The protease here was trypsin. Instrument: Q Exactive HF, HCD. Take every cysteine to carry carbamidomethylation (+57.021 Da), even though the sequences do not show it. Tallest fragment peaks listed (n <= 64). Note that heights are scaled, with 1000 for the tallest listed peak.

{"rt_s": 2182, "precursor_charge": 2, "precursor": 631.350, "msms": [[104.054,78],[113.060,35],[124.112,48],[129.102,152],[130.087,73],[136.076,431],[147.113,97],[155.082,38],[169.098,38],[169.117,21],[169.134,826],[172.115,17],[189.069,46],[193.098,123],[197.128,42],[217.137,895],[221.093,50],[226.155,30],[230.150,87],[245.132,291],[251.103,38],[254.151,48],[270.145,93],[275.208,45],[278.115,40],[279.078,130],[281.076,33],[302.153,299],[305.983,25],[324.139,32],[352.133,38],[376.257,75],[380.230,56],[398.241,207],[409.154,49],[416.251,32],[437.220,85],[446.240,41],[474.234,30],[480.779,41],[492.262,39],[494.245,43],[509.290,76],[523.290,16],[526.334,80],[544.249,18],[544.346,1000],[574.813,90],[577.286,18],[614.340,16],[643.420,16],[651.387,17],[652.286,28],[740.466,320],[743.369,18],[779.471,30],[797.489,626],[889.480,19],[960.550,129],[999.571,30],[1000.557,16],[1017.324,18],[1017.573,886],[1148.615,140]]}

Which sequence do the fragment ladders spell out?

The 2+ precursor at m/z 631.350 corresponds to a neutral mass of 1260.685 Da.

y series read C-terminus first; origin at water plus a proton (19.018):
y1 147.113: +128.095 = K
y2 275.208: +128.095 = K
y3 376.257: +101.049 = T
y5 544.346: +168.089 = tentatively A + P, order unknown
y6 643.420: +99.074 = V
y7 740.466: +97.046 = P
y8 797.489: +57.023 = G
y9 960.550: +163.061 = Y
y10 1017.573: +57.023 = G
y11 1148.615: +131.042 = M
Step from the final y ion to the whole peptide (MH+): 113.08 = L/I

Series: b; read from: N-terminus; start: a proton (1.007):
b2 245.132: +244.125 = tentatively F + P, or L/I + M, order unknown
b3 302.153: +57.021 = G

The steps fix LMGYGPV<gap 168.089>TKK, where a mass stands for residues that they leave open. Each L may be isoleucine.

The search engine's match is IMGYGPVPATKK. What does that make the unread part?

168.089 Da is PA, whose residues add up to 168.090.
Total: 1260.690 Da calculated, 1260.685 Da from the precursor.

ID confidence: confident, 99%
Peaks accounted for:
y1: 147.11
y2: 275.21
y3: 376.26
y5: 544.35
y6: 643.42
y7: 740.47
y8: 797.49
y9: 960.55
y9^2: 480.78
y10: 1017.57
y10^2: 509.29
y11: 1148.62
y11^2: 574.81
b2: 245.13
b3: 302.15
y1-18: 129.10
y1-17: 130.09
y5-18: 526.33
y8-18: 779.47
y10-18: 999.57
a2: 217.14
internal GP: 155.08
internal PA: 169.10
internal PV-28: 169.13
internal MG: 189.07
internal GY-28: 193.10
internal PV: 197.13
internal GY: 221.09
internal TK: 230.15
internal GPV: 254.15
internal PAT: 270.15
internal GYG: 278.12
internal MGY: 352.13
internal PATK: 398.24
internal MGYG: 409.15
immonium M: 104.05
immonium Y: 136.08